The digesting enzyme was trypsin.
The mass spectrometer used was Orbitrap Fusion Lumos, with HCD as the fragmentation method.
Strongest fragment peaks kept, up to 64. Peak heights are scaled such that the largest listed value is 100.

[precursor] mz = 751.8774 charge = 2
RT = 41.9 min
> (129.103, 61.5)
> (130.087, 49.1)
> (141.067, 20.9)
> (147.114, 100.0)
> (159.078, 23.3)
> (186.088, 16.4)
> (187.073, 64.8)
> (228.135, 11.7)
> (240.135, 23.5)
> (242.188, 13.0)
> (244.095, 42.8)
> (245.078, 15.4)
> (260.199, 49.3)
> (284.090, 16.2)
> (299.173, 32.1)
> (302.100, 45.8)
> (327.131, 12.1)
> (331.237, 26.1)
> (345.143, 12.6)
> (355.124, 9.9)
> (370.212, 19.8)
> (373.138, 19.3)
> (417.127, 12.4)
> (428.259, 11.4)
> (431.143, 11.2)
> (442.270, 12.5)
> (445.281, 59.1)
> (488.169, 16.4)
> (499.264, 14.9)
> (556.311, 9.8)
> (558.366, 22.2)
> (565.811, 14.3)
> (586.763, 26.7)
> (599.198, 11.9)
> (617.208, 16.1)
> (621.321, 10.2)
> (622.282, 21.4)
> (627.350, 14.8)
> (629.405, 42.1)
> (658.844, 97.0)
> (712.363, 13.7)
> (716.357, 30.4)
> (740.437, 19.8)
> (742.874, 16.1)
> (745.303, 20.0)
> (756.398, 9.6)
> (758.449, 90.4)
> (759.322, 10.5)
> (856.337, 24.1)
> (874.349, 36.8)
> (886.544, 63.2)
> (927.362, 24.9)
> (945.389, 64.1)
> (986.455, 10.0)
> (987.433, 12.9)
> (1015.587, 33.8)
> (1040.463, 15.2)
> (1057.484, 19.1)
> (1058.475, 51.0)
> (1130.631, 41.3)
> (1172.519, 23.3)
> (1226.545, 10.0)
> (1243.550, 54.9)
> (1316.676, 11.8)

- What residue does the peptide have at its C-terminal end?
  Lysine, K.

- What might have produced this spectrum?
  - ADGEDEKEAINAIK (confident, 99%)

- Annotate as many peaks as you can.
  147.114 = y1; 658.844 = y12++; 758.449 = y7; 187.073 = b2; 945.389 = b9; 886.544 = y8; 129.103 = y1-H2O; 445.281 = y4; 1243.550 = b12; 1058.475 = b10; 260.199 = y2; 130.087 = y1-NH3; 302.100 = int. DGE; 244.095 = b3; 629.405 = y6; 874.349 = b8; 1015.587 = y9; 299.173 = int. AIN; 716.357 = y13++; 586.763 = b11++; 331.237 = y3; 856.337 = b8-H2O; 159.078 = a2; 1172.519 = b11; 558.366 = y5; 622.282 = b12++; 745.303 = b7; 740.437 = y7-H2O; 370.212 = int. AINA; 373.138 = b4; 186.088 = int. NA; 488.169 = b5; 284.090 = int. DGE-H2O; 742.874 = prec-H2O++; 617.208 = b6; 245.078 = int. ED; 1040.463 = b10-H2O; 565.811 = y10++; 242.188 = y2-H2O; 345.143 = a4; 442.270 = int. KEAI; 417.127 = int. DGED; 599.198 = b6-H2O; 1316.676 = y12; 228.135 = int. IN; 428.259 = y4-NH3; 431.143 = int. GEDE; 355.124 = b4-H2O

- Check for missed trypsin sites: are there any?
  The sequence shows 1: after K7.

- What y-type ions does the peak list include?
  y1, y2, y3, y4, y5, y6, y7, y8, y9, y10, y12 and y13.